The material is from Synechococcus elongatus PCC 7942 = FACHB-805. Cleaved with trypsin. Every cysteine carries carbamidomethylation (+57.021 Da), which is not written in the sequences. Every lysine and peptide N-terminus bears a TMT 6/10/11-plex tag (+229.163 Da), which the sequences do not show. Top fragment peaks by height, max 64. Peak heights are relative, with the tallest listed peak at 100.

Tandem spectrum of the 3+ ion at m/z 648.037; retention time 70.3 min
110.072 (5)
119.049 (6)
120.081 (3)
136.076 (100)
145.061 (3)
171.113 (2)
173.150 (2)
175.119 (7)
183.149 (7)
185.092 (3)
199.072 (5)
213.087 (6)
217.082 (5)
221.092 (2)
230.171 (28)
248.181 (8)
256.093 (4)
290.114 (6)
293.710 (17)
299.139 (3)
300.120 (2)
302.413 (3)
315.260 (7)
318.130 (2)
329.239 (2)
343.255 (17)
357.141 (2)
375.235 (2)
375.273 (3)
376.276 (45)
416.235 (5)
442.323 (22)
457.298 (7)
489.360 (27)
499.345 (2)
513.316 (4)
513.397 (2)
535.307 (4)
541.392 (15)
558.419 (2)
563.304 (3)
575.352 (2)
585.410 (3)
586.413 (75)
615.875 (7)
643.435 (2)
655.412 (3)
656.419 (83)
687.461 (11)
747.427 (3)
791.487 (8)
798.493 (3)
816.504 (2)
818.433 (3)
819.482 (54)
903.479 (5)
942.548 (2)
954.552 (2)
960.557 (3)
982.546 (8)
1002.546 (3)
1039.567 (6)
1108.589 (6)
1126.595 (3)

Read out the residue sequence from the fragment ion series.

The 3+ precursor ion, m/z 648.037, has neutral mass 1941.089 Da.

y series read C-terminus first; origin at water plus a proton (19.018):
y1 376.276: +357.258 = K(+229.16)
y2 489.360: +113.084 = L/I
y3 586.413: +97.053 = P
y4 687.461: +101.048 = T
y5 816.504: +129.043 = E
y7 960.557: +144.053 = maybe G + S; order not shown
Delta (MH+ - last y): 981.54 = a gap (residues unknown)

b ladder, starting at 1.007 for a proton, read from the N-terminus:
b1 343.255: +342.248 = L/I with the terminal +229.16
b2 442.323: +99.068 = V
b3 541.392: +99.069 = V
b4 656.419: +115.027 = D
b5 819.482: +163.063 = Y
b6 982.546: +163.064 = Y
b7 1039.567: +57.021 = G
b8 1126.595: +87.028 = S

matched_peptide = IVVDYYGSETPLK; calculated_mass = 1941.086 Da. Telling L from I takes more than these masses.

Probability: 0.99
Peak assignments:
mz,ion
136.076,Y immonium
145.061,internal GS
199.072,internal SE-H2O
217.082,internal SE
221.092,internal YG
230.171,whole tag
293.710,y(3)(2+)
300.120,internal SET-H2O
315.260,a(1)
318.130,internal SET
343.255,b(1)
376.276,y(1)
442.323,b(2)
489.360,y(2)
513.397,a(3)
541.392,b(3)
586.413,y(3)
656.419,b(4)
687.461,y(4)
791.487,a(5)
798.493,y(5)-H2O
816.504,y(5)
819.482,b(5)
942.548,y(7)-H2O
954.552,a(6)
960.557,y(7)
982.546,b(6)
1039.567,b(7)
1108.589,b(8)-H2O
1126.595,b(8)
Likely also present: VQPYEGVVIANSGGGINESITVR, 4+, precursor 647.85. Ions: y(1) 175.119, y(3) 375.235, b(2) 457.298, y(5) 575.352, y(7) 818.433, b(6) 903.479, b(7) 1002.546